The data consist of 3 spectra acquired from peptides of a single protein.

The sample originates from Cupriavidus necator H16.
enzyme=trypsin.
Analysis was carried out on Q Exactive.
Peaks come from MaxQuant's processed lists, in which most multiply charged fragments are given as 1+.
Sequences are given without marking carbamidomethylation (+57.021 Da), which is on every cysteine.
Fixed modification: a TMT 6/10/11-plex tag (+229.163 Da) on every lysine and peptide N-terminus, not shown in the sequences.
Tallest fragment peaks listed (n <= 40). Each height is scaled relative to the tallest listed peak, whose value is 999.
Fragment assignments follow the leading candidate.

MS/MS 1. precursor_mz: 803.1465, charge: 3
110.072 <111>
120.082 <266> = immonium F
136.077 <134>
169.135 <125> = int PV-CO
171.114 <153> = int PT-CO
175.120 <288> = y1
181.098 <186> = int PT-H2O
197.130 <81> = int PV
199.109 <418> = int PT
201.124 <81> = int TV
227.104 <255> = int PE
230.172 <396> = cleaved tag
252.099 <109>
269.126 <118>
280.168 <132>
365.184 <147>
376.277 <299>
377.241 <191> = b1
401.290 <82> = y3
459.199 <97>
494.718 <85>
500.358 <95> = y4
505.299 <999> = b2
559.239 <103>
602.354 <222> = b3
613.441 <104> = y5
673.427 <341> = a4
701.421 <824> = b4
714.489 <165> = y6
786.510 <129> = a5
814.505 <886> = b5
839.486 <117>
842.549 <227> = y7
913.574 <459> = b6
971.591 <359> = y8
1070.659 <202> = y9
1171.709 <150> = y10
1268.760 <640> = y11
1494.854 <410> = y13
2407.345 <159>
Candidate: FQPVLVPEPTVEQTIVILR
P(correct): 99%
Other candidates: none in contention

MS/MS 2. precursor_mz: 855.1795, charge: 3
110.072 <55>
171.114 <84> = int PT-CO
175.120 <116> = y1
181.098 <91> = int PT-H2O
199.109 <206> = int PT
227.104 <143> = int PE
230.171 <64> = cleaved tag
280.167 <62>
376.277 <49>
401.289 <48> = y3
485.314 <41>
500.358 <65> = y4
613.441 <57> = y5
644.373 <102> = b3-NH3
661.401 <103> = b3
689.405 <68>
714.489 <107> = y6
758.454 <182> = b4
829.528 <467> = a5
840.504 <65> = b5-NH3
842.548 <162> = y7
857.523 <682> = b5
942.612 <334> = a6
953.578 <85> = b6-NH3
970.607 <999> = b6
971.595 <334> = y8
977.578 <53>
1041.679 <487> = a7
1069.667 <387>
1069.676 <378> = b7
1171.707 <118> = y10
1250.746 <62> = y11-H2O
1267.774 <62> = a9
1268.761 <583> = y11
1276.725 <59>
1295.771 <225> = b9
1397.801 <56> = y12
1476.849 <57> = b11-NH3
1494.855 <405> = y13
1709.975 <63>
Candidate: RFQPVLVPEPTVEQTIVILR
P(correct): 99%
Other candidates: none in contention

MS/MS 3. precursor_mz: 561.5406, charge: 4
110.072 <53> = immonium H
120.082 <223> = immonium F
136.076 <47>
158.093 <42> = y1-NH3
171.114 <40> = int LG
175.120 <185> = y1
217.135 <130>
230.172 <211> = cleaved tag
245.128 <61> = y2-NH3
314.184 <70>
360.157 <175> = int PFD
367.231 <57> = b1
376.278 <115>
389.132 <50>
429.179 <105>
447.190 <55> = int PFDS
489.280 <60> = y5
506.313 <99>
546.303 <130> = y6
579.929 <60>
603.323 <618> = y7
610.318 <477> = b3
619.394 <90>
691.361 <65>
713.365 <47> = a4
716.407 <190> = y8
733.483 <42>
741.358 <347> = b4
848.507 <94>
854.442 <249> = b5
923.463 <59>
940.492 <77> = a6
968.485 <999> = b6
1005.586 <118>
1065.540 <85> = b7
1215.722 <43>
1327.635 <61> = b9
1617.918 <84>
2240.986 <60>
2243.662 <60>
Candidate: HQDMLNPFDSLLGGGGLSR
P(correct): 99%
Other candidates: none in contention

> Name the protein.
ATP-dependent Clp protease ATP-binding subunit (clpC2, Q0K1F3).

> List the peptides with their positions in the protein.
HQDMLNPFDSLLGGGGLSR (41-59), RFQPVLVPEPTVEQTIVILR (420-439), FQPVLVPEPTVEQTIVILR (421-439).

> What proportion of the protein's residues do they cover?
They account for 39 of the protein's 924 residues (4%).